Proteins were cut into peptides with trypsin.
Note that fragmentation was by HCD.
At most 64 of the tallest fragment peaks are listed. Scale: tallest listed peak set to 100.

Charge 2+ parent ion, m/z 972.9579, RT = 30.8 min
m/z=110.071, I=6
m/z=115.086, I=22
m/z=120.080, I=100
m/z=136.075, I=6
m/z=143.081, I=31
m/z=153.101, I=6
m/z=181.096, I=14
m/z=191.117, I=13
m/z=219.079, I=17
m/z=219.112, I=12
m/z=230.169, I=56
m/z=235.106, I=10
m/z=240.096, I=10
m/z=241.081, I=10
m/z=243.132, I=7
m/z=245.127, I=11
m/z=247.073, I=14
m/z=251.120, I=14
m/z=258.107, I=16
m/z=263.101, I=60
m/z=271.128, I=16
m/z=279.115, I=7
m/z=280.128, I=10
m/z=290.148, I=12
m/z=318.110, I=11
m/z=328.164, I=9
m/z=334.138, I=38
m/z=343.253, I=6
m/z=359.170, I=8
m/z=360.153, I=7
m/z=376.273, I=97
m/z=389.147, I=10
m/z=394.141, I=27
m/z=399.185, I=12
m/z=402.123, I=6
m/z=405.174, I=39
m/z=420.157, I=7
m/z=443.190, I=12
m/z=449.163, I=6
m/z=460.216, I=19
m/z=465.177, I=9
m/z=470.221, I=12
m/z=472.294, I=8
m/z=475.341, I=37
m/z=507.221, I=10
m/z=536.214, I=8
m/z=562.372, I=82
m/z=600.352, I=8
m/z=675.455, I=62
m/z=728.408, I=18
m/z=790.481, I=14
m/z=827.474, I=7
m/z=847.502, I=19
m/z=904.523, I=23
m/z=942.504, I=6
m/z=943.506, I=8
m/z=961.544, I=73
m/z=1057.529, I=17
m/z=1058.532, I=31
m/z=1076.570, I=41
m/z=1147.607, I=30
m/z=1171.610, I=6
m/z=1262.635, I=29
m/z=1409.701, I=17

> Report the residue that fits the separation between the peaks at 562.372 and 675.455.
Gap 113.083: leucine or isoleucine (L/I), residue mass 113.084.

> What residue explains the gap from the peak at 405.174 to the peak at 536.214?
The interval measures 131.040 and matches methionine (M), residue mass 131.040.

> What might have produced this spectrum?
1. AAFDMFDADGGGDISVK[TMT6plex] (almost certain)

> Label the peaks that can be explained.
120.080: imm(F)
376.273: y1+
562.372: y3+
961.544: y8+
675.455: y4+
263.101: int(FD)
230.169: whole tag
1076.570: y9+
405.174: b4+
334.138: int(AFD)
475.341: y2+
143.081: b2+
1147.607: y10+
1262.635: y11+
394.141: int(FDM)
904.523: y7+
115.086: a2+
847.502: y6+
1409.701: y12+
219.079: int(DM-CO)
790.481: y5+
247.073: int(DM)
251.120: int(MF-CO)
191.117: int(AF-CO)
290.148: b3+
219.112: int(AF)
235.106: int(FD-CO)
465.177: int(AFDM)
536.214: b5+
279.115: int(MF)
449.163: int(FDAD)

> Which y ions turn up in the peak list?
y1, y2, y3, y4, y5, y6, y7, y8, y9, y10, y11 and y12.

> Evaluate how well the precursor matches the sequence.
With a calculated m/z of 972.9642, the error comes to -6.4 ppm.

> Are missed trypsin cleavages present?
None.